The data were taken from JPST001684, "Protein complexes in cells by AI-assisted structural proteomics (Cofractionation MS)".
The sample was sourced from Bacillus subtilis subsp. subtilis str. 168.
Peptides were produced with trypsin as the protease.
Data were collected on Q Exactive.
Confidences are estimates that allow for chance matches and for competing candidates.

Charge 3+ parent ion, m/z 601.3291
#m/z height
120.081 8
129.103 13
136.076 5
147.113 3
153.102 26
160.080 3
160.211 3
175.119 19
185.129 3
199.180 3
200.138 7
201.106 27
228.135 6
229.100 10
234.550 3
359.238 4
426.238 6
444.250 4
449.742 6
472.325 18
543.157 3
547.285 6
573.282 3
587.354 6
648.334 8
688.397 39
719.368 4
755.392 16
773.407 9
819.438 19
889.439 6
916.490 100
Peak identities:
175.119  y1
185.129  int(LA)
201.106  int(PM-CO)
229.100  int(PM)
359.238  y3
426.238  b4-H2O
444.250  b4
449.742  y8-H2O²⁺
472.325  y4
573.282  b5
587.354  y5
688.397  y6
755.392  b7-H2O
773.407  b7
819.438  y7
916.490  y8
Rank 1: ESKVEVTIPMTDLALR
Confidence in the match: 99%
Other contenders: none close
Matched intensity: 73%; Cleavages seen: 10 of 15; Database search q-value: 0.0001; Protein match: Ribosome hibernation promotion factor (yvyD, P28368); Organism: Bacillus subtilis